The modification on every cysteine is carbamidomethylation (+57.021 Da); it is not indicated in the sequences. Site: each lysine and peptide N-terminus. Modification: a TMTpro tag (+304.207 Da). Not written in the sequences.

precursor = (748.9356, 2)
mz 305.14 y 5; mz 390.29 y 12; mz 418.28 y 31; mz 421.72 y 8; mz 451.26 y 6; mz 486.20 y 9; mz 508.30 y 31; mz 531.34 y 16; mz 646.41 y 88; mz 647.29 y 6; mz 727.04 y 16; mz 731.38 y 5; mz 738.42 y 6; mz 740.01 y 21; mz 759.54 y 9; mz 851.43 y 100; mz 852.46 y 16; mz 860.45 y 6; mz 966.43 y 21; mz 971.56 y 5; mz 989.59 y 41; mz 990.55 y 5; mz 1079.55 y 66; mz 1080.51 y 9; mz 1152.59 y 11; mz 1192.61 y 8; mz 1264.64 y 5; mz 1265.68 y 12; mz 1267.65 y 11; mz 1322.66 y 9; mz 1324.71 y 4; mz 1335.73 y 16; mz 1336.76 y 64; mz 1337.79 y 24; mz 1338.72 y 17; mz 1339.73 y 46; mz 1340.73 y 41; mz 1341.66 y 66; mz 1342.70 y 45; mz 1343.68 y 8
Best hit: ILDLTEYLGR
Confidence: 99%
Alternative assignments: nothing close
Modified residues: only the fixed ones; Formula: C62[13C]7H114N14[15N]2O20; Precursor mass error: -0.3 ppm; Matched intensity: 57%; Backbone bonds with an ion: 9 of 9; Source protein: Glycerol-3-phosphate ABC transporter, ATP-binding protein UgpC (KY5_3725, A0A291QBA0); Residues: 122-131; Precursor neutral mass: 1495.857 Da; Stretches of unproven order: none
Fragment ions: 390.29 [a1]; 418.28 [b1]; 508.30 [y4]; 531.34 [b2]; 646.41 [b3]; 647.29 [b3+i]; 731.38 [a4]; 738.42 [y6]; 740.01 [p-H2O(2+)]; 759.54 [b4]; 851.43 [y7]; 852.46 [y7+i]; 860.45 [b5]; 966.43 [y8]; 971.56 [b6-H2O]; 989.59 [b6]; 990.55 [b6+i]; 1079.55 [y9]; 1080.51 [y9+i]; 1152.59 [b7]; 1265.68 [b8]; 1322.66 [b9]

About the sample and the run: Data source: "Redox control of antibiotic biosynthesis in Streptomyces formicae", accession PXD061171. Taxon: Streptomyces formicae. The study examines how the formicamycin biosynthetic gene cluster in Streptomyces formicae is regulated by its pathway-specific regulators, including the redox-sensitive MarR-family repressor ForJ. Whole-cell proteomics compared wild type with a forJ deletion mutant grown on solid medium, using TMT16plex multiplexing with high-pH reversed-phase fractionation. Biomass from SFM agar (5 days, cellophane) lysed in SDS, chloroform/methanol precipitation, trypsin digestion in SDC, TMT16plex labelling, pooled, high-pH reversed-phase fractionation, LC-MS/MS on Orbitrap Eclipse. Sample details: material: whole-cell biomass; medium: SFM agar; time: 5 days growth. The digest was prepared with trypsin. Instrument and fragmentation method: Orbitrap Eclipse, CID. Fragment m/z values are accurate only to about 0.5.